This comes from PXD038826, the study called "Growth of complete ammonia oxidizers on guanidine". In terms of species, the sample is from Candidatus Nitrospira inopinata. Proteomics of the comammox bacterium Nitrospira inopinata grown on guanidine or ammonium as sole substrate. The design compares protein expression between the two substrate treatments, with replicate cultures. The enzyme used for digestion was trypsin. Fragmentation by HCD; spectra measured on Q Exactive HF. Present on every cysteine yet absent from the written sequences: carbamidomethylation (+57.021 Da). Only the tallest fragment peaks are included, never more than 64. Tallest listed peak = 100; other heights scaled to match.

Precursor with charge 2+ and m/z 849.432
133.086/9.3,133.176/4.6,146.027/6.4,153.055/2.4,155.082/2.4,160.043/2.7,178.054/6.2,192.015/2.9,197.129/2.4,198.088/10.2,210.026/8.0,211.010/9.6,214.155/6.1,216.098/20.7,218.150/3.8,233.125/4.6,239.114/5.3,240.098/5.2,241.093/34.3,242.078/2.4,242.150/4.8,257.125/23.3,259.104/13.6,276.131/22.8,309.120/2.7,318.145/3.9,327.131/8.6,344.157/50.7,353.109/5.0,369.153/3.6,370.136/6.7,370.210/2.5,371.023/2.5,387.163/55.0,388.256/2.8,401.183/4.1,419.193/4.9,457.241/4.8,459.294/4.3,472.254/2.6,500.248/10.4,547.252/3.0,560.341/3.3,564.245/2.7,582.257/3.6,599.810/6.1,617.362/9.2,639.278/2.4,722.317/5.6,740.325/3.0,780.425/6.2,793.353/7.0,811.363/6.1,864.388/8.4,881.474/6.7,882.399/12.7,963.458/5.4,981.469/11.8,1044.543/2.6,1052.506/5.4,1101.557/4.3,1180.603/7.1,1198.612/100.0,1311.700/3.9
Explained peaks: 218.15 (y2), 388.26 (y4), 459.29 (y5), 560.34 (y6), 617.36 (y7), 780.43 (y8), 881.47 (y9), 1044.54 (y10), 1101.56 (y11), 1198.61 (y12), 599.81 (y12^2+), 1311.70 (y13), 259.10 (b2), 387.16 (b3), 500.25 (b4), 1180.60 (y12-H2O), 241.09 (b2-H2O), 242.08 (b2-NH3), 369.15 (b3-H2O), 370.14 (b3-NH3), 472.25 (a4), 155.08 (int(PG)), 214.16 (int(QI-CO)), 242.15 (int(QI)), 257.13 (int(QQ)), 318.15 (int(PGY)), 370.21 (int(QQI)), 419.19 (int(PGYT)), 582.26 (int(PGYTY)), 639.28 (int(PGYTYG))
Rank 1: (carb)-SQQIPGYTYGTAAVAK - 90%
Modified residues: carbamylation on the N-terminus | Theoretical neutral mass: 1696.8420 Da | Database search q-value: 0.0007 | Organism: Candidatus Nitrospira | Residues whose order the peaks leave open: S1-Q2, A13-V14, A15-K16